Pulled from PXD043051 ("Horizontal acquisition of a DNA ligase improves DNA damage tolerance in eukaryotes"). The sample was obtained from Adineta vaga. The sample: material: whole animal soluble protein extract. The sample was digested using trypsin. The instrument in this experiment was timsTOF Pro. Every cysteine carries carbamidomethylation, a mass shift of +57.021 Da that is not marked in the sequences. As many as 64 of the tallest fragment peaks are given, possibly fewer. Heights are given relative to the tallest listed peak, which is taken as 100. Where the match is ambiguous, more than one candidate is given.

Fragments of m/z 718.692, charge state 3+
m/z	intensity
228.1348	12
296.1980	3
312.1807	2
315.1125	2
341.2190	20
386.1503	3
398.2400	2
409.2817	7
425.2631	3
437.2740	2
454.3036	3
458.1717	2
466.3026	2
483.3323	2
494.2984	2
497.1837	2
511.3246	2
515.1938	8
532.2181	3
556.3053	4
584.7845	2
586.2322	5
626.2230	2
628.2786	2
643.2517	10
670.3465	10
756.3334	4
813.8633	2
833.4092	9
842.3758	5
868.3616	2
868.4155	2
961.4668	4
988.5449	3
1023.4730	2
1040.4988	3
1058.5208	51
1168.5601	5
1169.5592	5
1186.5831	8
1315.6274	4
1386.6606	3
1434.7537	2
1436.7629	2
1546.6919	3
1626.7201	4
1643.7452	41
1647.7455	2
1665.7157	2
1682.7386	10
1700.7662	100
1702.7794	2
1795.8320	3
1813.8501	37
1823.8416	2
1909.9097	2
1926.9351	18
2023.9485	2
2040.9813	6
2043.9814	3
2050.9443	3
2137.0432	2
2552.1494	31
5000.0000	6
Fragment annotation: 312.1807 [y2 +HR]; 425.2631 [y3 +L]; 556.3053 [y4 +M]; 670.3465 [y5 +N]; 833.4092 [y6 +Y]; 961.4668 [y7 +Q]; 1058.5208 [y8 +P]; 1186.5831 [y9 +Q]; 1315.6274 [y10 +E]; 1386.6606 [y11 +A]; 1546.6919 [y12 +C]; 1643.7452 [y13 +P]; 1700.7662 [y14 +G]; 1813.8501 [y15 +I]; 1926.9351 [y16 +L]; 2040.9813 [y17 +N]; 228.1348 [b2 +LN]; 341.2190 [b3 +L]; 454.3036 [b4 +I]; 511.3246 [b5 +G]; 1169.5592 [y9-NH3]; 1626.7201 [y13-NH3]; 813.8633 [y13-NH3^2+]; 842.3758 [y14-NH3^2+]; 1795.8320 [y15-H2O]; 1909.9097 [y16-NH3]; 2023.9485 [y17-NH3]; 437.2740 [b4-NH3]; 494.2984 [b5-NH3]; 483.3323 [a5]; 315.1125 [GPC internal]; 386.1503 [GPCA internal]; 398.2400 [NLIG internal]; 458.1717 [PCAE internal]; 586.2322 [PCAEQ internal]
Proposed peptide: LNLIGPCAEQPQYNMLHR 99%
Mods: only the fixed ones
Molecular formula: C93H148N28O27S2
Intensity explained: 75%
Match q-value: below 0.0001
Stretches of unproven order: H17-R18